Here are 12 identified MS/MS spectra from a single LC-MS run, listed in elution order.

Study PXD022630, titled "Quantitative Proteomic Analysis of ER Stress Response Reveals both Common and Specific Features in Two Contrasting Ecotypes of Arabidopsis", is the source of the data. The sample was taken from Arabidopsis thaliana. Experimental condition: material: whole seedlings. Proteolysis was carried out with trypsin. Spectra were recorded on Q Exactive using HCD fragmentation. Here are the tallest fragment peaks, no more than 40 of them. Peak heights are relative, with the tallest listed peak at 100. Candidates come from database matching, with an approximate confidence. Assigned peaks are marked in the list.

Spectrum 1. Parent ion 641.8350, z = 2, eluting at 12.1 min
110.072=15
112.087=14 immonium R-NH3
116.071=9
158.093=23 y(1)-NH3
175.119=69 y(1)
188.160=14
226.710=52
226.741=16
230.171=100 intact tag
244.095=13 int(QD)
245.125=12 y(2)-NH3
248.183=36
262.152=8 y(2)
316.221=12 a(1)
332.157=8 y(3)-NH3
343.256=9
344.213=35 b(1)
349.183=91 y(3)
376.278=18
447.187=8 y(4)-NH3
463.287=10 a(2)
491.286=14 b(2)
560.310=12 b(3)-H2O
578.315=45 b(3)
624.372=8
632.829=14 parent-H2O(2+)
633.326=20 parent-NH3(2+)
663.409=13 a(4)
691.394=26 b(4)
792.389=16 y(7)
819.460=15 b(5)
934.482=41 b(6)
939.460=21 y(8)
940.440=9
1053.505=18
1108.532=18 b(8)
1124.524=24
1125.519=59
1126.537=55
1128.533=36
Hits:
* (tmt)-NFSIQDSSR (90%)

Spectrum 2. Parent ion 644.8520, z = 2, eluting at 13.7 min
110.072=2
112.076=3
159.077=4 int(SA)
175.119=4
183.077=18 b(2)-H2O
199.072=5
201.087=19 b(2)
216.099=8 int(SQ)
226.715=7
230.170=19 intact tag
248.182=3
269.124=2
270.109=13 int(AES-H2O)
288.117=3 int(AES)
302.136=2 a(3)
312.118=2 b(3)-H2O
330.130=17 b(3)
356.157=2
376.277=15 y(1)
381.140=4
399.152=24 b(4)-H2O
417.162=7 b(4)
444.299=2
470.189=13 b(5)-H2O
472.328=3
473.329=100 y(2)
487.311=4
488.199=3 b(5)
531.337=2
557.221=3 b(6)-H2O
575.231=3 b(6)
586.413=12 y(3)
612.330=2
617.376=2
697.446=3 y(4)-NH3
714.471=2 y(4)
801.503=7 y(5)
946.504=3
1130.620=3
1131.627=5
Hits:
* (ac)-SAESASQIPK(tmt) (90%)

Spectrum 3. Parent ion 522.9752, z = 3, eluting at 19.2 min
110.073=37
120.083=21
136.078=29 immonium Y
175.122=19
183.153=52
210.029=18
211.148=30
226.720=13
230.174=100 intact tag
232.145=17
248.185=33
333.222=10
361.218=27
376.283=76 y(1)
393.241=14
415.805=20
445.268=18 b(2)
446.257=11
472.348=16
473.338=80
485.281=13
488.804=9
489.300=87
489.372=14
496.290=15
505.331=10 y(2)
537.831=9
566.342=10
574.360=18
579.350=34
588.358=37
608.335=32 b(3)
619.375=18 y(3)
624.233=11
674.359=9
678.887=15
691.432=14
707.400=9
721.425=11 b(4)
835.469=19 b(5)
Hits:
* (tmt)-QSYININEK(tmt) (99%)

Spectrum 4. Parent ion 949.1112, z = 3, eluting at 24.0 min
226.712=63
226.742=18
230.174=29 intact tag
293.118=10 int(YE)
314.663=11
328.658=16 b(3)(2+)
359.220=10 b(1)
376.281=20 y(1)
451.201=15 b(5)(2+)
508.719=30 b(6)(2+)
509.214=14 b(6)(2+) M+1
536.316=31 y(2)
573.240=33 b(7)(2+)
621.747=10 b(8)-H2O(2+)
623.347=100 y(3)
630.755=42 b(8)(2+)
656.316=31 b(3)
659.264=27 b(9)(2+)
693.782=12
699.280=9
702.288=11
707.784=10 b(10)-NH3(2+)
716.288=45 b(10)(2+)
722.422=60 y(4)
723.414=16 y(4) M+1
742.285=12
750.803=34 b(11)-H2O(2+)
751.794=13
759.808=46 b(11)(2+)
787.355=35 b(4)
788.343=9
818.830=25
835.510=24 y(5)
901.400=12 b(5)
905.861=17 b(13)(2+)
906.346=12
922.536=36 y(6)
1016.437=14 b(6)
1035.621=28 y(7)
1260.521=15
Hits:
* (tmt)-EC(cam)HMNDEDGNSYELSLVSC(cam)K(tmt) (99%)

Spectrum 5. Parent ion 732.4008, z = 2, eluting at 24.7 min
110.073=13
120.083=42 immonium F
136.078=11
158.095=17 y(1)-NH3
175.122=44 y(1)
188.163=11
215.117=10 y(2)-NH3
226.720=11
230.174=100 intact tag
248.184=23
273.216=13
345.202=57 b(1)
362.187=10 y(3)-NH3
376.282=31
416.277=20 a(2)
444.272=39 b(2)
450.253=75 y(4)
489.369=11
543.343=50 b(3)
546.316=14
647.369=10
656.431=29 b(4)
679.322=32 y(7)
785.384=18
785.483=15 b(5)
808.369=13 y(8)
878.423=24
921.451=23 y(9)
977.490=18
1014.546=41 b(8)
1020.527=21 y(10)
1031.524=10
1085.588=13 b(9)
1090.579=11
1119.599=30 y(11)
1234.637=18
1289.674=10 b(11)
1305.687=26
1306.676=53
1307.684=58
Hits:
* (tmt)-DVVLEGGDAFGR (99%)

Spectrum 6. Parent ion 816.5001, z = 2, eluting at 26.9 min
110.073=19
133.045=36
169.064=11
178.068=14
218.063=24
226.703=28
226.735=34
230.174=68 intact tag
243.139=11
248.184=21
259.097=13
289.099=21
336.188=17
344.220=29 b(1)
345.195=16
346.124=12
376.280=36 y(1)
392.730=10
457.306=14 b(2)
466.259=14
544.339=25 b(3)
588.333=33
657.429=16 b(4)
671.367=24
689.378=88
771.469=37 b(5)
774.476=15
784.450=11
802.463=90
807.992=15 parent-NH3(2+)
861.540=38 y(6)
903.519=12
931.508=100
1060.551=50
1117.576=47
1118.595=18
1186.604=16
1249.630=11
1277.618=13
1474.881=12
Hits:
* (tmt)-NLSLNPSSTLK(tmt) (99%)

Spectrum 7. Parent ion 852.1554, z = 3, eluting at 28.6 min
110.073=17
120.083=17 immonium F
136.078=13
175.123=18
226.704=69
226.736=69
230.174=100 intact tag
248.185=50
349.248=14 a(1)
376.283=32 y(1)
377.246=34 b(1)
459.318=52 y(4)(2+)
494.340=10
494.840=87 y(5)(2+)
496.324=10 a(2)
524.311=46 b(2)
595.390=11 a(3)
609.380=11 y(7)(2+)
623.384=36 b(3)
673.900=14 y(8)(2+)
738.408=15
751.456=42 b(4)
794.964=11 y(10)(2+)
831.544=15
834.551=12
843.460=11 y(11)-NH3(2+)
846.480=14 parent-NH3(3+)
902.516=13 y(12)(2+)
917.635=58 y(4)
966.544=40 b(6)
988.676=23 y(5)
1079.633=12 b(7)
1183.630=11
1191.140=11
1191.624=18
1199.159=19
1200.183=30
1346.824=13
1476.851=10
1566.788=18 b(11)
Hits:
* (tmt)-FFVQTNLEENDAPSK(tmt)K(tmt) (99%)

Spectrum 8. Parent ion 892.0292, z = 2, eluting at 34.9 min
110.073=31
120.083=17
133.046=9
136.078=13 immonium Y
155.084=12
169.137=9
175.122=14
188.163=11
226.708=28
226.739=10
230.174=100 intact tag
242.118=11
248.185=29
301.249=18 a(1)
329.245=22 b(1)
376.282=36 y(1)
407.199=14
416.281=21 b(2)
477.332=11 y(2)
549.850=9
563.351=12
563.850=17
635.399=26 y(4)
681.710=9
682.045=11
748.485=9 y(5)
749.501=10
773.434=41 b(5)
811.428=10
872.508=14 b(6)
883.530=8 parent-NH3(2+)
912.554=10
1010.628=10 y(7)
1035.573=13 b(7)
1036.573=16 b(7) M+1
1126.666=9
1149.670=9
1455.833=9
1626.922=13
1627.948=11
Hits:
* (tmt)-VSLEDVYLGTTK(tmt) (99%)

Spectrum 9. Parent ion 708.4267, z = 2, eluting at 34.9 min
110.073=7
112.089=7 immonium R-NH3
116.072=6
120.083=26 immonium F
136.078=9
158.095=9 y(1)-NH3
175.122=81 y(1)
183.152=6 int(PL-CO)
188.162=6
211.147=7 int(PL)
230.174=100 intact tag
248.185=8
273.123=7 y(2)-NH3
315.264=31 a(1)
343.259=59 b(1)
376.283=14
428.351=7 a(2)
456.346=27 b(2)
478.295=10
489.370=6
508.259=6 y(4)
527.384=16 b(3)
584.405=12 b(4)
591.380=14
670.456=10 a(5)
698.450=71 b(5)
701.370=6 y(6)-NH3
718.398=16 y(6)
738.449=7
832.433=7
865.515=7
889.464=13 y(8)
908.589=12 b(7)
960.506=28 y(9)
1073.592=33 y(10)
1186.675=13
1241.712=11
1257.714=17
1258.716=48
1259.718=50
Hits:
* (tmt)-LIAGNPLFADR (99%)

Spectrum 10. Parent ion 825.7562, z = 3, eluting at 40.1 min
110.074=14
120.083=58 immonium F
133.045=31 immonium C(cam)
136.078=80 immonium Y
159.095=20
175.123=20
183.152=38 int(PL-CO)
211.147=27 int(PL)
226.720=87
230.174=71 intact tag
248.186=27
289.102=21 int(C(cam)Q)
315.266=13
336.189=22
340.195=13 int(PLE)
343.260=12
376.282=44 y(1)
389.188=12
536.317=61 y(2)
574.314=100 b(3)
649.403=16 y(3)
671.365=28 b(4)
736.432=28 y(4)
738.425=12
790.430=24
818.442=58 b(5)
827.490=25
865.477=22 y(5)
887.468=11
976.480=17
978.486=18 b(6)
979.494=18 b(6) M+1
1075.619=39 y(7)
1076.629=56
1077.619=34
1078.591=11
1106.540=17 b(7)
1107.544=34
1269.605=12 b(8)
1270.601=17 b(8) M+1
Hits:
* (tmt)-QTDPFC(cam)QYMPLESIC(cam)K(tmt) (99%)

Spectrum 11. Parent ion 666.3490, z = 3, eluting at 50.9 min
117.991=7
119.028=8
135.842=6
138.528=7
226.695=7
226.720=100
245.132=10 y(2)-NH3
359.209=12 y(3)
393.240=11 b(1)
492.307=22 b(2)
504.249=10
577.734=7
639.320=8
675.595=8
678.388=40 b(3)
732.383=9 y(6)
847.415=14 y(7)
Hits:
* (tmt)-YVWPFEVDIMEPSR (90%)

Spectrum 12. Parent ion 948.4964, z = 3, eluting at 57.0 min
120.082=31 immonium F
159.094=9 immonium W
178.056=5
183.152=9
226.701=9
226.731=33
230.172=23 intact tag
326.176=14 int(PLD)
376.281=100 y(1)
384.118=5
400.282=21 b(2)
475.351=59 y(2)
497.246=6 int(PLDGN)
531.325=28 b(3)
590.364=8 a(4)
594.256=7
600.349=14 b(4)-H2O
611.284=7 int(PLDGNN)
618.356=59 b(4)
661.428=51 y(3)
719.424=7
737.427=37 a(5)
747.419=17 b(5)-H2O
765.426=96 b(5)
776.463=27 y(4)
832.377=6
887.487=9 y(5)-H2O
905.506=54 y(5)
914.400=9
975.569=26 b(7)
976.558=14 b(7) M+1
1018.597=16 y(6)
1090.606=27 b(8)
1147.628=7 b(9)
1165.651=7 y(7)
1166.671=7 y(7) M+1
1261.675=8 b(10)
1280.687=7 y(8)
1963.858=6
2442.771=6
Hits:
* (tmt)-GLMSFPLDGNNSTDFIEDWVK(tmt) (99%)